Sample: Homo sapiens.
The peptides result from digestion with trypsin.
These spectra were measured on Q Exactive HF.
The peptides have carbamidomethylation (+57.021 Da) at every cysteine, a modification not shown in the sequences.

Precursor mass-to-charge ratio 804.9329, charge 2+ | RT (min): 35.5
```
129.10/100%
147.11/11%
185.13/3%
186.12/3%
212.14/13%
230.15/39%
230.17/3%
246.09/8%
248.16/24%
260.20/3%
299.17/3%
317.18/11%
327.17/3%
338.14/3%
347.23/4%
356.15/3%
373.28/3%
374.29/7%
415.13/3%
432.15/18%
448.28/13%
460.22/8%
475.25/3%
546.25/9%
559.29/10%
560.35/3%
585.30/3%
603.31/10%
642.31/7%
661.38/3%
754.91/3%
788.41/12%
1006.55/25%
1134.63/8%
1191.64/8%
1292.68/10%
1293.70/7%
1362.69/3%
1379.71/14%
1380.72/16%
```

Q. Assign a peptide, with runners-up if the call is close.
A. TKSTGGAPTFNVTVTK
Estimated probability: 99%

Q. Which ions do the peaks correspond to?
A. 129.10 (y1-H2O), 230.15 (b2), 1006.55 (y9), 248.16 (y2), 1380.72 (y14 13C), 1379.71 (y14), 212.14 (b2-H2O), 448.28 (y4), 147.11 (y1), 317.18 (b3), 603.31 (b7), 1292.68 (y13), 559.29 (internal-PTFNV), 460.22 (internal-PTFN), 1134.63 (y11), 1191.64 (y12), 347.23 (y3), 299.17 (b3-H2O), 475.25 (b5), 661.38 (y6), 585.30 (b7-H2O), 1362.69 (y14-NH3), 327.17 (internal-GAPT)

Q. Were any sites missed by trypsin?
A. Cleavage did not occur after K2; the total is 1.

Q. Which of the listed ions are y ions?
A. y1, y2, y3, y4, y6, y9, y11, y12, y13 and y14.

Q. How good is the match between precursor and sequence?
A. Error in ppm: -0.4 (calculated m/z 804.9332).

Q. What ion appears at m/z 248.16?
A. The peak at m/z 248.16 is assigned to y2, which represents the last 2 residues (TK), charge 1+.